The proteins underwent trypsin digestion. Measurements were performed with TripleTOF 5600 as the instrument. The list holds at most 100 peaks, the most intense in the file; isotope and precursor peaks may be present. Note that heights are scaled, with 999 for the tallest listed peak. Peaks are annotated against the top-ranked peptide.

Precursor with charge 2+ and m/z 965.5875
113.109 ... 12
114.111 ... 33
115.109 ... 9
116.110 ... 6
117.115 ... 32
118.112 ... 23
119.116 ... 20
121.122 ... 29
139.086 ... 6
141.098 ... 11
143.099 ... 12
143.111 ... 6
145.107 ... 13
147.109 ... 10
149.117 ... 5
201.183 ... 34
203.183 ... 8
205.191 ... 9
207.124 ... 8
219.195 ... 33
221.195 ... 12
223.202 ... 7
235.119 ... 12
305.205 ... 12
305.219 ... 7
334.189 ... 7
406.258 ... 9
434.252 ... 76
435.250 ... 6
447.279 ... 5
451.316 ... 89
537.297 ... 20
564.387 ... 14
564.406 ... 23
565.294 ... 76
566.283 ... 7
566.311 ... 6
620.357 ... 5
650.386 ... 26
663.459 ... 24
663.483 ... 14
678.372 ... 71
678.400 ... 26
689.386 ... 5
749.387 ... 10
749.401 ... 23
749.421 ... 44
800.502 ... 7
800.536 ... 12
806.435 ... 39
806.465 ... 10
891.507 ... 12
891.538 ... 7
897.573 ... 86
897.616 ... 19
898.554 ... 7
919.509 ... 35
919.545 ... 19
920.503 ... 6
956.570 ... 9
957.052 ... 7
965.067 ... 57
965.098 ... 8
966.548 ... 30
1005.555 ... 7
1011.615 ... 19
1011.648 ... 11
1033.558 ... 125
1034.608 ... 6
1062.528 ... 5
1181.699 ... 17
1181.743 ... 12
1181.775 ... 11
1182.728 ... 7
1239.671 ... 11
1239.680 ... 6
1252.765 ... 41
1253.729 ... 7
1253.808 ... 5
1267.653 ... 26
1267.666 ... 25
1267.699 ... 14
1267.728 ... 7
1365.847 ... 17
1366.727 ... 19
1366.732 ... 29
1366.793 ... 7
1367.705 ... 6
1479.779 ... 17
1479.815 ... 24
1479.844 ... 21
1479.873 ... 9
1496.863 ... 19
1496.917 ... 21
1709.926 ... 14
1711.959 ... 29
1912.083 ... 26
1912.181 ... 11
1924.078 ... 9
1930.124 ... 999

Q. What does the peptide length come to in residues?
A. Residue count: 12.

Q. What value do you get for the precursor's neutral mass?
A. It comes to 1929.160 Da, via (m/z − 1.00728) × 2.

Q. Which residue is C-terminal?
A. Lysine, i.e. K.

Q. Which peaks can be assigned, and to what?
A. 451.316 y_1, 564.406 y_2, 663.459 y_3, 800.536 y_4, 897.573 y_5, 1011.615 y_6, 1181.743 y_8, 1252.765 y_9, 1365.847 y_10, 1496.917 y_11, 434.252 b_1, 565.294 b_2, 678.372 b_3, 749.421 b_4, 806.435 b_5, 919.509 b_6, 1033.558 b_7, 1267.666 b_9, 1366.732 b_10, 1479.844 b_11, 1479.873 y_11-NH3, 406.258 a_1, 537.297 a_2, 650.386 a_3, 1239.680 a_9, 956.570 prec-H2O 2+, 957.052 prec-NH3 2+, 1930.124 prec, 113.109 reporter ion, 114.111 reporter ion, 115.109 reporter ion, 116.110 reporter ion, 117.115 reporter ion, 118.112 reporter ion, 119.116 reporter ion, 121.122 reporter ion

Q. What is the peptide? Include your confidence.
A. [iTRAQ8plex]-EMIAGLNPHVIK[iTRAQ8plex] (0.99)